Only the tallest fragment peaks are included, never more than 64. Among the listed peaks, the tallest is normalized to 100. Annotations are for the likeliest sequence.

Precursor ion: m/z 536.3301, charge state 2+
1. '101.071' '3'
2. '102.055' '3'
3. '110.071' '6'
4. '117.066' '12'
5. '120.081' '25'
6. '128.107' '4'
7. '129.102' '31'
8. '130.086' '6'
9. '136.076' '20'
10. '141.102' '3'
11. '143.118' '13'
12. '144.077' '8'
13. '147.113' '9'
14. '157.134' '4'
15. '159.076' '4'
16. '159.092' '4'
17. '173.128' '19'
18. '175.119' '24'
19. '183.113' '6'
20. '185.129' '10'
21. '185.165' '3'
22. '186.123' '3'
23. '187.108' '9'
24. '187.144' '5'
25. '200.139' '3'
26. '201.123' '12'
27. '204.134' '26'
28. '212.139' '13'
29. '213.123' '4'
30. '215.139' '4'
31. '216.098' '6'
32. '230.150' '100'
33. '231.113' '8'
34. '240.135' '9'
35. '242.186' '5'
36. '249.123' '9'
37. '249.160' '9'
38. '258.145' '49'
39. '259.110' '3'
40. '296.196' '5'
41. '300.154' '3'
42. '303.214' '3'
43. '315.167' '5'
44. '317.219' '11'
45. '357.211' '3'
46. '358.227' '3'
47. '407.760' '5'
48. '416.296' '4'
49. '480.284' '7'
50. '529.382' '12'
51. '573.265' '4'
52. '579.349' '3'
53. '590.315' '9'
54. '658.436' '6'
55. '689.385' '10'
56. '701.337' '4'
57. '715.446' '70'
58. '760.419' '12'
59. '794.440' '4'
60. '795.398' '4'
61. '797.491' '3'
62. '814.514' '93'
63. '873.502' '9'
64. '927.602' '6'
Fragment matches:
a2	230.150
y7	814.514
y6	715.446
b2	258.145
y1	175.119
a1	117.066
y4	529.382
b2-H2O	240.135
y8	927.602
y7 2+	407.760
int IK	242.186
y3	416.296
y2	303.214
imm E	102.055
int GEI	300.154
b3	357.211
y6 2+	358.227
y7-NH3	797.491
Suggested sequence: (cam)-SLVGEIIKR
Conf.: 0.75
Neutral mass: 1070.646 Da

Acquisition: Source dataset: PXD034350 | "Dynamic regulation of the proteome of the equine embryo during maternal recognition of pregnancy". The sample was taken from Equus caballus. The sample: material: embryo (conceptus). The protein sample was treated with trypsin for digestion. Instrument and fragmentation method: Q Exactive HF, HCD.